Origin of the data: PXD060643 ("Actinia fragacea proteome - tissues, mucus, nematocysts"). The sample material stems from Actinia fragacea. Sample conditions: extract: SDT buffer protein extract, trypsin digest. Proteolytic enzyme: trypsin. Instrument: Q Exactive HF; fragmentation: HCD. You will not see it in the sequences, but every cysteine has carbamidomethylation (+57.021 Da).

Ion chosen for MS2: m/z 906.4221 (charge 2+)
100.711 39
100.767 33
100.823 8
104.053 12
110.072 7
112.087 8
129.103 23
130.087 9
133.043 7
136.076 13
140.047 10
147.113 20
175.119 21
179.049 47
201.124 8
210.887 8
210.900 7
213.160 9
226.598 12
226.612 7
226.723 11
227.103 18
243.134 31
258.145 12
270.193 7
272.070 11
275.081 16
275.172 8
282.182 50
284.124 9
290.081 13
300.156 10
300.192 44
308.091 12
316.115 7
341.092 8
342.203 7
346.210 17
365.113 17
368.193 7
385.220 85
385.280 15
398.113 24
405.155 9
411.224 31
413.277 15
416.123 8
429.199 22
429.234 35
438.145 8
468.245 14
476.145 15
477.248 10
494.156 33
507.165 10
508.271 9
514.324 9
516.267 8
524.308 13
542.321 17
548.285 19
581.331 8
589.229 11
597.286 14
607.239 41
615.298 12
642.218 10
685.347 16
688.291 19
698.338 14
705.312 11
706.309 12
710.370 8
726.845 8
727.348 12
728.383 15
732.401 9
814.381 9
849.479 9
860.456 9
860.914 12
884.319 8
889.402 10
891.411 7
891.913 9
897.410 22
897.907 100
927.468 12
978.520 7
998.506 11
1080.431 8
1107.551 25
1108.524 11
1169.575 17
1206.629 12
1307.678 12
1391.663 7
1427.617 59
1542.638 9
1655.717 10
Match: RLDYAIQSCPWSCR [0.99]
Mods: only the fixed ones; Molecular formula: C77H118N24O23S2; Bonds covered: 8 of 13; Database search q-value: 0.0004; Protein match: Uncharacterized protein LOC116291117 (LOC116291117, A0A6P8HCD2); Measured neutral mass: 1810.830 Da; Order not fixed by the main ion series: A5-I6, S8-C9, P10-C13
Peak assignments:
mz,ion
175.119,y1
705.312,y5
1080.431,y8
1427.617,y11
1542.638,y12
1655.717,y13
270.193,b2
385.220,b3
548.285,b4
732.401,b6
860.456,b7
405.155,y3-NH3
688.291,y5-NH3
368.193,b3-NH3
897.410,precursor-H2O^2+
897.907,precursor-NH3^2+
112.087,immonium R-NH3
133.043,immonium C(cam)
136.076,immonium Y